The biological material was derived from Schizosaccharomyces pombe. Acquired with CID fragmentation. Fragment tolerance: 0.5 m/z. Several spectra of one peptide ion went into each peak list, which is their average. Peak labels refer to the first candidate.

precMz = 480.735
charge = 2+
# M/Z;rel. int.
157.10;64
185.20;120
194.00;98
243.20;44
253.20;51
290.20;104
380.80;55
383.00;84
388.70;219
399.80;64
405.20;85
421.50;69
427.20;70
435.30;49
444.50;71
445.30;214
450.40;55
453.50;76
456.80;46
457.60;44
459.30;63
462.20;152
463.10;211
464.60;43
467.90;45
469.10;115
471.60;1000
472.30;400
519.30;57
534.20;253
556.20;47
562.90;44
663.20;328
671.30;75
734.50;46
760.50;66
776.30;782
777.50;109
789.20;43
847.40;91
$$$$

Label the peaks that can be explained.
y2 +DR (290.20) | y3 +D (405.20) | y4 +E (534.20) | y5 +E (663.20) | y6 +L (776.30) | y6(2+) (388.70) | y7 +A (847.40) | b2 +IA (185.20) | b4 +LE (427.20) | b5 +E (556.20) | b6 +D (671.30) | p-H2O(2+) (471.60)

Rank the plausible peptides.
IALEEDDR
Assignment confidence: 0.99
Next best: none

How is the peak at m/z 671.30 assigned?
m/z 671.30: b6, the first 6 residues (IALEED), charge 1+.

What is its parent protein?
Suppressor of glycerol defect protein 1 (sgd1, O13971), residues 108 to 115.